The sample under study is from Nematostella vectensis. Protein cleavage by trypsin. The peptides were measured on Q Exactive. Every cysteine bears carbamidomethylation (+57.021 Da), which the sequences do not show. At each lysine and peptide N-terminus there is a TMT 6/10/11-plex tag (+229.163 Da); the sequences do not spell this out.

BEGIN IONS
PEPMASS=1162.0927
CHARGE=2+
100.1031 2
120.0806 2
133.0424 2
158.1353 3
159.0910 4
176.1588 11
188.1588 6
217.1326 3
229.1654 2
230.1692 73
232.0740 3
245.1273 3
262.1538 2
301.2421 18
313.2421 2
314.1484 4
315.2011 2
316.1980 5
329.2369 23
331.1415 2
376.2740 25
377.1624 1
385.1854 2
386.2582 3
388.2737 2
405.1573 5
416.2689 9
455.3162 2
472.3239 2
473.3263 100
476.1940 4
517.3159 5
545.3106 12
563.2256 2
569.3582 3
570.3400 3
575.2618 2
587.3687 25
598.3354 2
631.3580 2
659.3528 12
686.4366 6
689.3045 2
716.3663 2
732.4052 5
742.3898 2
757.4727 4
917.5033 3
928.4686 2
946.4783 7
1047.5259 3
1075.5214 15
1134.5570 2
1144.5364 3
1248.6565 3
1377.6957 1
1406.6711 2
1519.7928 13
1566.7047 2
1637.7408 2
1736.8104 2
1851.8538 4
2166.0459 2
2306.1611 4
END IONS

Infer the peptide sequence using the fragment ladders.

The precursor ion at m/z 1162.0927 carries charge 2+, so its neutral mass is 2322.171 Da.

y ladder as read from the C-terminus, with water plus a proton (19.018) as the base:
y1 376.2740: +357.2562 = K(+229.16)
y2 473.3263: +97.0523 = P
y3 587.3687: +114.0424 = N
y4 686.4366: +99.0679 = V
y5 757.4727: +71.0361 = A
y6 917.5033: +160.0306 = C(+57.02)
y ion 1248.6565: +331.1532 = a gap (residues unknown)
y ion 1377.6957: +129.0392 = E
Taking the last y ion from MH+ leaves 945.48 = a gap (residues unknown)

b ladder (N-terminus first), start = proton (1.007):
b1 329.2369: +328.2296 = V with the terminal +229.16
b2 416.2689: +87.0320 = S
b3 545.3106: +129.0417 = E
b4 659.3528: +114.0422 = N
b6 946.4783: +287.1255 = maybe M + R, or T + W; order not shown
b7 1075.5214: +129.0431 = E
b ion 1406.6711: +331.1497 = a gap (residues unknown)
b ion 1566.7047: +160.0336 = C(+57.02)
b ion 1637.7408: +71.0361 = A
b ion 1736.8104: +99.0696 = V
Mass difference, last b ion to MH+ minus H2O: 568.36 = a gap (residues unknown)

Together the steps give VSEN[287.1255]E[331.1497]CAVNPK, with each open stretch written as its mass.

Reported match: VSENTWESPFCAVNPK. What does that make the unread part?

Gap 287.1255 -> TW (287.127)
Gap 331.1497 -> SPF (331.153)
Its calculated mass is 2322.172 Da, and the precursor gives 2322.171.

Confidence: 99%
Assigned peaks: 120.0806 -> immonium F; 133.0424 -> immonium C(cam); 159.0910 -> immonium W; 217.1326 -> internal PF-CO; 230.1692 -> whole tag; 232.0740 -> internal CA; 245.1273 -> internal PF; 301.2421 -> a1; 329.2369 -> b1; 331.1415 -> internal CAV; 376.2740 -> y1; 388.2737 -> a2; 405.1573 -> internal PFC; 416.2689 -> b2; 455.3162 -> y2-H2O; 473.3263 -> y2; 476.1940 -> internal PFCA; 517.3159 -> a3; 545.3106 -> b3; 569.3582 -> y3-H2O; 570.3400 -> y3-NH3; 575.2618 -> internal PFCAV; 587.3687 -> y3; 631.3580 -> a4; 659.3528 -> b4; 686.4366 -> y4; 689.3045 -> internal PFCAVN; 742.3898 -> b5-H2O; 757.4727 -> y5; 917.5033 -> y6; 928.4686 -> b6-H2O; 946.4783 -> b6; 1047.5259 -> a7; 1075.5214 -> b7; 1144.5364 -> b8-H2O; 1248.6565 -> y9; 1377.6957 -> y10; 1406.6711 -> b10; 1566.7047 -> b11; 1637.7408 -> b12; 1736.8104 -> b13